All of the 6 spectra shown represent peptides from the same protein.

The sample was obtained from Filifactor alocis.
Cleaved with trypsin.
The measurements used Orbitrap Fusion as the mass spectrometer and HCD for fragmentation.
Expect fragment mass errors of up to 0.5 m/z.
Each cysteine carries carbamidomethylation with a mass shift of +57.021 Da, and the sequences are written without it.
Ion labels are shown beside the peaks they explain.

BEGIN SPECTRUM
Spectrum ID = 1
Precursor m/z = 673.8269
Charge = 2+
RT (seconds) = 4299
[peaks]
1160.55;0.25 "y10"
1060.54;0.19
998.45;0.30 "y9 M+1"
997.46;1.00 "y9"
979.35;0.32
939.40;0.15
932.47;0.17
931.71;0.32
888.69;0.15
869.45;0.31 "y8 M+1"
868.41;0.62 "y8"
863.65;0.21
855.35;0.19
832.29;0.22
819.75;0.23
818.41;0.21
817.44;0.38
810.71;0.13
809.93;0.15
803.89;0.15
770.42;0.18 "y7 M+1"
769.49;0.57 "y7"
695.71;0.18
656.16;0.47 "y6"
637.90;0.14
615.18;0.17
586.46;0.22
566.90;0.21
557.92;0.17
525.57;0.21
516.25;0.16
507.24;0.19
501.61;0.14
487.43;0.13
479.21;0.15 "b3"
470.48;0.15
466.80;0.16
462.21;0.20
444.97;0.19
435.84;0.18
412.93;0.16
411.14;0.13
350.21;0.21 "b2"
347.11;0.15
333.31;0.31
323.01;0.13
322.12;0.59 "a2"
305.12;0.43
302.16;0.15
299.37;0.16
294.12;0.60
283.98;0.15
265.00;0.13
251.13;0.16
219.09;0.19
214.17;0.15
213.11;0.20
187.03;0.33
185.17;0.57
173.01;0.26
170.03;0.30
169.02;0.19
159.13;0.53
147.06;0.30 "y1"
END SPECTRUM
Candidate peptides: {"WYEVIYGGTMK": "99%"}

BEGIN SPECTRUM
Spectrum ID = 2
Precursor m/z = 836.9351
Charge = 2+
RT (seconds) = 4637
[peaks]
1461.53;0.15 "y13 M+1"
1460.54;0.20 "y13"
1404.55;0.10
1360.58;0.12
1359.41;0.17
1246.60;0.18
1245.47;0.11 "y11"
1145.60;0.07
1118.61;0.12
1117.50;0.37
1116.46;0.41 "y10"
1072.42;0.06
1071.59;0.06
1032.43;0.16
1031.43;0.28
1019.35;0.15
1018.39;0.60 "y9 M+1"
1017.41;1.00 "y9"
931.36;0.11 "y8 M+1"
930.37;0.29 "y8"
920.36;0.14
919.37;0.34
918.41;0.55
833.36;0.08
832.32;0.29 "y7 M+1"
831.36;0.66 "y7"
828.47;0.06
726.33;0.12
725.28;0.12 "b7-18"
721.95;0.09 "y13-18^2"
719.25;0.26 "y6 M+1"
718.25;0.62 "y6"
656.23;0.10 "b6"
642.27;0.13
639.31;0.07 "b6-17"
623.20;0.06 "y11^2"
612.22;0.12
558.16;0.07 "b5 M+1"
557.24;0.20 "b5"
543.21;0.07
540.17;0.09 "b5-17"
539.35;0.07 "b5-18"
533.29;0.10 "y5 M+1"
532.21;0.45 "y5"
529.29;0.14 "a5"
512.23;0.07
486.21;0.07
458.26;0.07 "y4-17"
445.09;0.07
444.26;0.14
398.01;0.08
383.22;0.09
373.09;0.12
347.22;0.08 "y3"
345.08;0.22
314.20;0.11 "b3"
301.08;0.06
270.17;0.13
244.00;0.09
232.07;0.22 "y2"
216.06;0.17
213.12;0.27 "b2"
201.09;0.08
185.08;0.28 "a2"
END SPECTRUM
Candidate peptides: {"LVTNEVSVIWGQDGR": "99%"}

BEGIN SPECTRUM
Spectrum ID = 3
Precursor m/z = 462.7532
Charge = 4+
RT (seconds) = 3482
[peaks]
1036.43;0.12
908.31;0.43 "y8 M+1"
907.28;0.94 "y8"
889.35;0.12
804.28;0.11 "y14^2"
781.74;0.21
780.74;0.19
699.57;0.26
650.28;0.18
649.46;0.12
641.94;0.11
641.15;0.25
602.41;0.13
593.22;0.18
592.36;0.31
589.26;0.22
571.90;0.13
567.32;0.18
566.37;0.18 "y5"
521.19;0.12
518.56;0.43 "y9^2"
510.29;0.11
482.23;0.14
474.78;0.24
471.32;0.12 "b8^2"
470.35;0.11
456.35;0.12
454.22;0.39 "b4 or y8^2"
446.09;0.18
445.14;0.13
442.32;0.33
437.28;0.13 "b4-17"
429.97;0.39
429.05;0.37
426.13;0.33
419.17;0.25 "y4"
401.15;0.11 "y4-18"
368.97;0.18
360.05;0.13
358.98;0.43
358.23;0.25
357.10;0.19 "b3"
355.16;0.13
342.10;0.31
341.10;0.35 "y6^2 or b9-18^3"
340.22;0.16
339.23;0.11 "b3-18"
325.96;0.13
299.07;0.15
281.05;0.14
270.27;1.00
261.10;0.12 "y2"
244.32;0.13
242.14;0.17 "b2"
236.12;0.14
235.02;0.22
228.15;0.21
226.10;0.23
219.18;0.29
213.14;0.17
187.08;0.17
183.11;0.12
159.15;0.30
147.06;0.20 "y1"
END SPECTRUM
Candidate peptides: {"LKDPIFVKPEDFGTNK": "99%"}

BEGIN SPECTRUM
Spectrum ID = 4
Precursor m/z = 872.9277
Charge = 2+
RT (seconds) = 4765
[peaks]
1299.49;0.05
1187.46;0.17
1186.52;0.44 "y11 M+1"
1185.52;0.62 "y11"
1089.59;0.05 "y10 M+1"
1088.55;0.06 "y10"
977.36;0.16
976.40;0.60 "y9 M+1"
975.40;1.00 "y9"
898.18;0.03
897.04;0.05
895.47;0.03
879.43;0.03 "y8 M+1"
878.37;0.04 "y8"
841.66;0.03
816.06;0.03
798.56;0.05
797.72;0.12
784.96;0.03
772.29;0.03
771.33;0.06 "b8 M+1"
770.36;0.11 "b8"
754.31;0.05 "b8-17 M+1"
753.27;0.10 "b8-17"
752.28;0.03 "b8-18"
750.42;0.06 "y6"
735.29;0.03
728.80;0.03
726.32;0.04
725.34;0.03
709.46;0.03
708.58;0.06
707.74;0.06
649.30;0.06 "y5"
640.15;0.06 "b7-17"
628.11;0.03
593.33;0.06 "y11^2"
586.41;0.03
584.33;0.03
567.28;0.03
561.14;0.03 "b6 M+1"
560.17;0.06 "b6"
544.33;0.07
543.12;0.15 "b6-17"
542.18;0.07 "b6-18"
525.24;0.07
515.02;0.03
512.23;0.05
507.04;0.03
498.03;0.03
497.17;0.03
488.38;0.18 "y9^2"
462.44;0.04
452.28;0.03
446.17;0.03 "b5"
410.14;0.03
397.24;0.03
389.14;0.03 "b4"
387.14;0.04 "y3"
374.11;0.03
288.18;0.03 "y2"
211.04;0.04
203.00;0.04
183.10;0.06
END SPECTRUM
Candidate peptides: {"GEDSGNPLPGATFDVIR": "99%"}

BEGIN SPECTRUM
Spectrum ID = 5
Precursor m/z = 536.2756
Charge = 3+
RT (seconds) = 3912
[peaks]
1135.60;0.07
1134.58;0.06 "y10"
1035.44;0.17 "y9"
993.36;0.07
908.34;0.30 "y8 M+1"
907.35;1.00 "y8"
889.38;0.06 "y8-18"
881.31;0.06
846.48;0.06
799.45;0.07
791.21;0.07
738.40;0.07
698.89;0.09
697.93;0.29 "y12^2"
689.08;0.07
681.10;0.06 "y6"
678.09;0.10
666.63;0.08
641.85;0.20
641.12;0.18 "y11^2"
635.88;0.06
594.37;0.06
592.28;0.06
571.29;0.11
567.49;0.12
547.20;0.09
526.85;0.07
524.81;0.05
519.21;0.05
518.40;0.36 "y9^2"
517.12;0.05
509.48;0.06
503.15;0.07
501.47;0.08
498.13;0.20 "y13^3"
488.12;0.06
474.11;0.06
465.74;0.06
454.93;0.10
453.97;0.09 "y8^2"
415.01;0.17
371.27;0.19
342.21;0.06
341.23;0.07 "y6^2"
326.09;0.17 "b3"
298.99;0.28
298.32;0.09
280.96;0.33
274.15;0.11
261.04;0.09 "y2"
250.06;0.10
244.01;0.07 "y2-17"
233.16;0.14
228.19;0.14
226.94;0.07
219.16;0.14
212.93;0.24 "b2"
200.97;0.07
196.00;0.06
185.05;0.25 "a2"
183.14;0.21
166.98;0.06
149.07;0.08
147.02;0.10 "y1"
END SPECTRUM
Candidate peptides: {"DPIFVKPEDFGTNK": "99%"}

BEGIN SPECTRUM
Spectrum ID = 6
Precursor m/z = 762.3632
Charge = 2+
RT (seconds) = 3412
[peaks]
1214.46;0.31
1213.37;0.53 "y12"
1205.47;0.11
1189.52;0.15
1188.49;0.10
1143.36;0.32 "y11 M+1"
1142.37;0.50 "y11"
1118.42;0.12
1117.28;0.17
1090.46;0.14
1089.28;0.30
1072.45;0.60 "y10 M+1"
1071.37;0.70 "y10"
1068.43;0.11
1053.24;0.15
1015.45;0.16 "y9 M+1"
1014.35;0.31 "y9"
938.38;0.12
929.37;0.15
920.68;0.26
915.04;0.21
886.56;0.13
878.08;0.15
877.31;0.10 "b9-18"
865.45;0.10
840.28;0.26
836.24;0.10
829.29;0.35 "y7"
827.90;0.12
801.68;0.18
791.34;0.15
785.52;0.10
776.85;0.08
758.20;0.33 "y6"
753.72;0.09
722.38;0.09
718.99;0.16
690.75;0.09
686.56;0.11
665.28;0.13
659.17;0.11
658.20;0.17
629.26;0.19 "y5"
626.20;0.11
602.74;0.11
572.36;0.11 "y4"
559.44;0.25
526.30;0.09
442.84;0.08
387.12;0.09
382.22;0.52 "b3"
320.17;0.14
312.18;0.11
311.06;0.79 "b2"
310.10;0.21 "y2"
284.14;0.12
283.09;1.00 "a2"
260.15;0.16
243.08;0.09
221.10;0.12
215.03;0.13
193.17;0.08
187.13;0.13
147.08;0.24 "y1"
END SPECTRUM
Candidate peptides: {"YFAAGGQAEGYVYK": "99%"}

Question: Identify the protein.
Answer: LPXTG-motif cell wall anchor domain protein (HMPREF0389_01750, E8RK80).

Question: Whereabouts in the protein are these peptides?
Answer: LVTNEVSVIWGQDGR (250-264), YFAAGGQAEGYVYK (319-332), GEDSGNPLPGATFDVIR (339-355), LKDPIFVKPEDFGTNK (397-412), DPIFVKPEDFGTNK (399-412), WYEVIYGGTMK (625-635).

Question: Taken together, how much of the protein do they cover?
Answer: 73 of 886 residues, which is 8%.